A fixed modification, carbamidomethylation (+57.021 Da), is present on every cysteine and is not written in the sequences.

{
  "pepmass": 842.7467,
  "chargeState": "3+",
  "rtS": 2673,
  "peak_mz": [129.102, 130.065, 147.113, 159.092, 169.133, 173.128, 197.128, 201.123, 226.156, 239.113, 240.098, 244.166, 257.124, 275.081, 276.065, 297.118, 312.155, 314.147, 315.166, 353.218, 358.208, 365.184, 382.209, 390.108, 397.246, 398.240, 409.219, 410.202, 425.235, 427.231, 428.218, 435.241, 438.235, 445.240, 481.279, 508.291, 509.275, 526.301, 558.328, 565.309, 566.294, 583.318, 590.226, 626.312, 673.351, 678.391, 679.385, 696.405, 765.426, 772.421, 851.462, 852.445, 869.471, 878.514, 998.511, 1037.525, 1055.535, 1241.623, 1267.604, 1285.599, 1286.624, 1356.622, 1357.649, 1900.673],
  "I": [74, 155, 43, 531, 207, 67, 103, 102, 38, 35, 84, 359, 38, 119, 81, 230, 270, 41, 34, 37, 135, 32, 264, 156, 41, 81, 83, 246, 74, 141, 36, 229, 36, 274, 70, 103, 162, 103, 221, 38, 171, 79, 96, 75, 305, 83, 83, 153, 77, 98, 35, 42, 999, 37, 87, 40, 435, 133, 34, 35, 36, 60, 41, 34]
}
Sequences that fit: {"QQGLVGISLNCDWGEPVDISNPK": "confident"}
Modifications: only the fixed ones; Precursor error: -1.5 ppm; Share of listed intensity explained: 89%; Taxon: Homo sapiens; Neutral mass: 2525.218 Da
Annotation: 129.102 is y1-H2O, 147.113 is y1, 159.092 is immonium W, 169.133 is internal PV-CO, 173.128 is internal IS-CO, 197.128 is internal PV, 201.123 is internal IS, 226.156 is y2-H2O, 239.113 is b2-H2O, 240.098 is b2-NH3, 244.166 is y2, 257.124 is b2, 275.081 is internal NC, 276.065 is internal CD, 297.118 is b3-NH3, 312.155 is internal PVD, 314.147 is b3, 315.166 is internal SLN, 358.208 is y3, 390.108 is internal NCD, 398.240 is internal QGLV, 409.219 is b4-H2O, 410.202 is b4-NH3, 427.231 is b4, 428.218 is y4-NH3, 435.241 is y8++, 445.240 is y4, 508.291 is b5-H2O, 509.275 is b5-NH3, 526.301 is b5, 558.328 is y5, 565.309 is b6-H2O, 566.294 is b6-NH3, 583.318 is b6, 626.312 is internal PVDISN, 673.351 is y6, 678.391 is b7-H2O, 679.385 is b7-NH3, 696.405 is b7, 765.426 is b8-H2O, 772.421 is y7, 851.462 is y8-H2O, 852.445 is y8-NH3, 869.471 is y8, 878.514 is b9-H2O, 998.511 is y9, 1037.525 is y10-H2O, 1055.535 is y10, 1241.623 is y11, 1267.604 is b12-H2O, 1285.599 is b12, 1356.622 is y12

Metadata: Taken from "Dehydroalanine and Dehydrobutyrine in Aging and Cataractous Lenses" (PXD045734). The analysed material came from Homo sapiens. The sample: material: lens fiber cells; extract: urea-insoluble fraction. Cleaved with trypsin. Spectra from Q Exactive, fragmentation method HCD.